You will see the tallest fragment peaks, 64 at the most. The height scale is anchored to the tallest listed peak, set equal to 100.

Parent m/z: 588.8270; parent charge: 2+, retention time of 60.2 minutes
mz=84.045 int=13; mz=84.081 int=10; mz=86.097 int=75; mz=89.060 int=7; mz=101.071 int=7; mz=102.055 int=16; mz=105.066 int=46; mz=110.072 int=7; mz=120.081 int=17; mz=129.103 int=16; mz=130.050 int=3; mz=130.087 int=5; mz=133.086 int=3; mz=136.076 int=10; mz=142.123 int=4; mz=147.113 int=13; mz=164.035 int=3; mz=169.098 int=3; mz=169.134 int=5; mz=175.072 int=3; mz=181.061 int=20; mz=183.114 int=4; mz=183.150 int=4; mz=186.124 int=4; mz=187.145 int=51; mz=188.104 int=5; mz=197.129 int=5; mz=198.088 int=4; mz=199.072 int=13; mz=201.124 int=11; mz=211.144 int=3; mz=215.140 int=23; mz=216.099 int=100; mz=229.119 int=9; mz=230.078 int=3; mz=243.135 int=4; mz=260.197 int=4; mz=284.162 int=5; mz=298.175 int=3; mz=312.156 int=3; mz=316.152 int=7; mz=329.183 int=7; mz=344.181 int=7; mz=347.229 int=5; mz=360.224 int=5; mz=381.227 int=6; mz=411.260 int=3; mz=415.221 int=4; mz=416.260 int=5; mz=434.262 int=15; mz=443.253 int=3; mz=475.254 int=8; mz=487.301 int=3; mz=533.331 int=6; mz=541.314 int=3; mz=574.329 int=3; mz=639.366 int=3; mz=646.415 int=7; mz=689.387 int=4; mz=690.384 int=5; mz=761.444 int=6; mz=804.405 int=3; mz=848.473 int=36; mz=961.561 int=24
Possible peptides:
#1 SQISDLVSSLK (almost certain)
Modified residues: none
Chemical formula: C50H89N13O19
Theoretical neutral mass: 1175.6398 Da
Backbone bonds with an ion: 9 of 10
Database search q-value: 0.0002
Neutral mass: 1175.639 Da
Peak labels:
mz,ion
84.045,immonium Q-NH3
84.081,immonium K-NH3
86.097,immonium L/I
101.071,immonium Q
129.103,y1-H2O
130.087,y1-NH3
147.113,y1
175.072,SS internal
183.114,IS-H2O internal
188.104,a2
198.088,b2-H2O
199.072,b2-NH3
201.124,IS internal
216.099,b2
229.119,DL internal
260.197,y2
312.156,b3-NH3
316.152,ISD internal
329.183,b3
347.229,y3
381.227,y7++
415.221,SDLV internal
434.262,y4
533.331,y5
646.415,y6
761.444,y7
848.473,y8
961.561,y9

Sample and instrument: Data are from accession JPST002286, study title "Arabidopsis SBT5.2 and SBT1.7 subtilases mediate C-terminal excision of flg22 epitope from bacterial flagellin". Proteins were subjected to digestion with trypsin. Fragment spectra were generated by HCD and measured on Q Exactive.